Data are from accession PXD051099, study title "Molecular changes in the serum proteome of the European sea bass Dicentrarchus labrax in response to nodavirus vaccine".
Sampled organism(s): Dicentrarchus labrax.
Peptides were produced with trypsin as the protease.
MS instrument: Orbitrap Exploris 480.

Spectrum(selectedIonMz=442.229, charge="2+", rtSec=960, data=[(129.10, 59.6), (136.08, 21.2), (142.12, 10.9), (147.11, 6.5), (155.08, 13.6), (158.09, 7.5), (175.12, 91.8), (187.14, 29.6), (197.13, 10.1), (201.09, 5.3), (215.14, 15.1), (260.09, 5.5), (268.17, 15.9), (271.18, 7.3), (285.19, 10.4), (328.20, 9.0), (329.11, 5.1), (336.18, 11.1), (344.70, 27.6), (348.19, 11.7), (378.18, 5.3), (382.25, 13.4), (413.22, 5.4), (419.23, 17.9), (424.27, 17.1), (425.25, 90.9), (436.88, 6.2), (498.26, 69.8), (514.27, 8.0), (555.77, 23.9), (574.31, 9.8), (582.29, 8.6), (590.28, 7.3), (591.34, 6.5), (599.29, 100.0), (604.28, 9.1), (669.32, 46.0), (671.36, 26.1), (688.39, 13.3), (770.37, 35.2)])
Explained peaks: y1 +K (147.11); y4 +GGS (348.19); y5 +A (419.23); y6 +Y (582.29); y7 +S (669.32); y8 +T (770.37); b2 +IT (215.14); y1-H2O (129.10); b2-H2O (197.13); a2 (187.14); imm(Y) (136.08)
Proposed sequence: ITSYAGGSK
Confidence: 0.99
Could also be: none in contention
Chemical formula: C38H62N10O14 | Theoretical neutral mass: 882.4447 Da | Explained intensity: 29% | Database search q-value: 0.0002 | Neutral mass: 882.443 Da | Order taken from the database: G6-S8